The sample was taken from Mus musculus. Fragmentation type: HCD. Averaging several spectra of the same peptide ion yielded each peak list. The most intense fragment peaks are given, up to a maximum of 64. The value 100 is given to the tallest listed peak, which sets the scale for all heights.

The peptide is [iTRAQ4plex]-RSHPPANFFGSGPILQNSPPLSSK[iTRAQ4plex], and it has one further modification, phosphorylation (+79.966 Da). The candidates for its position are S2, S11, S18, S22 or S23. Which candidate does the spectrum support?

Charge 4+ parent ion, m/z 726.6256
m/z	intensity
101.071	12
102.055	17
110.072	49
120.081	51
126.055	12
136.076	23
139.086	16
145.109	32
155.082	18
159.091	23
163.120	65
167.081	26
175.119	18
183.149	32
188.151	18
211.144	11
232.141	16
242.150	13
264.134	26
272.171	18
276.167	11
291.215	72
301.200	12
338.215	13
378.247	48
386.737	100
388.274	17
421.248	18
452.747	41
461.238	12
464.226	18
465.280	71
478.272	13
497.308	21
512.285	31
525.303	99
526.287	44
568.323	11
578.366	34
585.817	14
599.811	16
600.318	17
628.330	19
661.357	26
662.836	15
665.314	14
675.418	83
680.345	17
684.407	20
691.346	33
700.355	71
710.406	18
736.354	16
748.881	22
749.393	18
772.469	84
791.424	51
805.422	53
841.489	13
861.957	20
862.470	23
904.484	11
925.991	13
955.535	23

The fragment evidence, y6(2+) at 386.737, y5 at 675.418 and y6 at 772.469, agrees with S18 but not with S22. The evidence from y6(2+) at 386.737, y5 at 675.418 and y6 at 772.469 fits S18 and not S23. Checked against b12(2+) at 700.355, b13(2+) at 748.881 and b14(2+) at 805.422: S18 fits, no fit for S11. The modification lies on S18, hence [iTRAQ4plex]-RSHPPANFFGSGPILQNS[Phospho]PPLSSK[iTRAQ4plex].

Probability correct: 0.99
Ions assigned:
- 291.215: y1
- 378.247: y2
- 465.280: y3
- 578.366: y4
- 675.418: y5
- 338.215: y5(2+)
- 772.469: y6
- 386.737: y6(2+)
- 525.303: b3
- 904.484: b7
- 452.747: b7(2+)
- 526.287: b8(2+)
- 599.811: b9(2+)
- 628.330: b10(2+)
- 700.355: b12(2+)
- 748.881: b13(2+)
- 805.422: b14(2+)
- 861.957: b15(2+)
- 925.991: b16(2+)
- 841.489: y7-H3PO4
- 421.248: y7-H3PO4(2+)
- 461.238: y7-H2O(2+)
- 955.535: y8-H3PO4
- 478.272: y8-H3PO4(2+)
- 662.836: b11-H2O(2+)
- 691.346: b12-H2O(2+)
- 497.308: a3
- 155.082: int GP
- 183.149: int PI-CO
- 211.144: int PI
- 242.150: int LQ
- 101.071: Q immonium
- 110.072: H immonium
- 120.081: F immonium
- 145.109: cleaved tag
- 600.318: b9(2+)+i
- 749.393: b13(2+)+i
- 862.470: b15(2+)+i